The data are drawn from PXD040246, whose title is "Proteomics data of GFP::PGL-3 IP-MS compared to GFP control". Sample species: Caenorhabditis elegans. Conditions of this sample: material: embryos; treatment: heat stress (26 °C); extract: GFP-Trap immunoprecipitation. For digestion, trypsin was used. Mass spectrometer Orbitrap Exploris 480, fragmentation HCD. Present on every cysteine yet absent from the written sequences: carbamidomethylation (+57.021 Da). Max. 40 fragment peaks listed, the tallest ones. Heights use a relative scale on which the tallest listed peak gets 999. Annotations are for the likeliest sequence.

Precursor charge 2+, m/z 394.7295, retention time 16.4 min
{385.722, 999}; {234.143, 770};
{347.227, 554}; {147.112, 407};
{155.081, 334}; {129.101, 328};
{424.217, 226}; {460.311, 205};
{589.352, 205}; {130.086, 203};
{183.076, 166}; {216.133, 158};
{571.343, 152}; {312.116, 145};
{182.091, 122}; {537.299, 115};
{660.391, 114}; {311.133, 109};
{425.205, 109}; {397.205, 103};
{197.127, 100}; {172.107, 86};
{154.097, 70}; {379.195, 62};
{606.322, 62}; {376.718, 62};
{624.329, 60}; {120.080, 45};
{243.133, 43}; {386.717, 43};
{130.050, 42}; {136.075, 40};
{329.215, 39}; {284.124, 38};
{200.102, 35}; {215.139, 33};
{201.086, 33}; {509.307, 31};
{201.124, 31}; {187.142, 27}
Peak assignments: y1 = 147.112; y2 = 234.143; y3 = 347.227; y4 = 460.311; y5 = 589.352; y6 = 660.391; b2 = 200.102; y1-18 = 129.101; y1-17 = 130.086; y2-18 = 216.133; y3-18 = 329.215; y5-18 = 571.343; b2-18 = 182.091; b2-17 = 183.076; b3-18 = 311.133; b3-17 = 312.116; b4-18 = 424.217; b4-17 = 425.205; b5-18 = 537.299; b6-18 = 624.329; a2 = 172.107; parent-18(2+) = 385.722; internal-AE = 201.086; internal-LS = 201.124; internal-EI-28 = 215.139; internal-EI = 243.133
Peptide call: QAEILSK
Confidence in the match: 0.99
Mods: none | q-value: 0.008 | From protein: Single-stranded DNA-binding protein, mitochondrial (mtss-1, P34496) | Species: Caenorhabditis elegans | Residues the ladder does not order: none